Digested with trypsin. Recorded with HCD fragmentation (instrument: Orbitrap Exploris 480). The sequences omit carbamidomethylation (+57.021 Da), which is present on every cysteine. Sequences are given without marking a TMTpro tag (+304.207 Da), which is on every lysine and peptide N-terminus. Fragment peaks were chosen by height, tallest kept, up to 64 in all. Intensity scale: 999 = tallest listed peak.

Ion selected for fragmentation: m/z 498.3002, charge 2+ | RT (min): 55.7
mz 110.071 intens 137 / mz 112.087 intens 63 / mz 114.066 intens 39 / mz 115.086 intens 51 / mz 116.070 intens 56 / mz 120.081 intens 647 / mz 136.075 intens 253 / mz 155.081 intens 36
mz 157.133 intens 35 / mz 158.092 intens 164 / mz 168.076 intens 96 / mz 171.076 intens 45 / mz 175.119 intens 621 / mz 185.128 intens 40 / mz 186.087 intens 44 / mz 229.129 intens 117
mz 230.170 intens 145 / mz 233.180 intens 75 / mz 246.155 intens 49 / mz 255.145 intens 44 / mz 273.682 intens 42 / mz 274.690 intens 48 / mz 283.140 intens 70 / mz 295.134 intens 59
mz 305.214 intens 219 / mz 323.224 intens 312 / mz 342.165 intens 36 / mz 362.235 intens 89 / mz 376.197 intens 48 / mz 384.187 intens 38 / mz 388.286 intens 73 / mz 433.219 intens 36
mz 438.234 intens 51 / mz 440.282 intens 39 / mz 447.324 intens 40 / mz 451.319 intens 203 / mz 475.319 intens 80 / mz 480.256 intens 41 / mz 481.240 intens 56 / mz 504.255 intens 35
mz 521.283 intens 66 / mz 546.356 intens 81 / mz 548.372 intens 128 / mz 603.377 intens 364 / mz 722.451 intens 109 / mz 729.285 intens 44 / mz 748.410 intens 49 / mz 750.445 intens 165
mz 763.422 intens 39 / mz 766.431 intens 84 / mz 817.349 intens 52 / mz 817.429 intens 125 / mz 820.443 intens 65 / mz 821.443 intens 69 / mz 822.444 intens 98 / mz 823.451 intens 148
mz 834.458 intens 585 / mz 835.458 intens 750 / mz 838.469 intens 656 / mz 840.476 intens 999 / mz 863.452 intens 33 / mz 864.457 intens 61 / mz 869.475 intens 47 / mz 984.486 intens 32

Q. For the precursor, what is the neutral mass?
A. The value is 994.586 Da, the product of (m/z − 1.00728) and 2.

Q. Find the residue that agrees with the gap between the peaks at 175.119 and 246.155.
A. The match is alanine (A): gap 71.036, residue mass 71.037.

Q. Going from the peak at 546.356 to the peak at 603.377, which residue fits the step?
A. The separation is 57.021, consistent with glycine (G) at residue mass 57.021.

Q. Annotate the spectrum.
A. y1 at 175.12, y2 at 246.16, y5 at 521.28, b1 at 362.24, b2 at 475.32, b3 at 546.36, b4 at 603.38, b5 at 750.45, y1-NH3 at 158.09, y2-NH3 at 229.13, y3-NH3 at 376.20, y4-NH3 at 433.22, y5-NH3 at 504.26, a2 at 447.32, a5 at 722.45, immonium R-NH3 at 112.09, immonium F at 120.08, intact tag at 305.21

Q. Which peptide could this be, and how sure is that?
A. GLAGFAR
Probability correct: 99%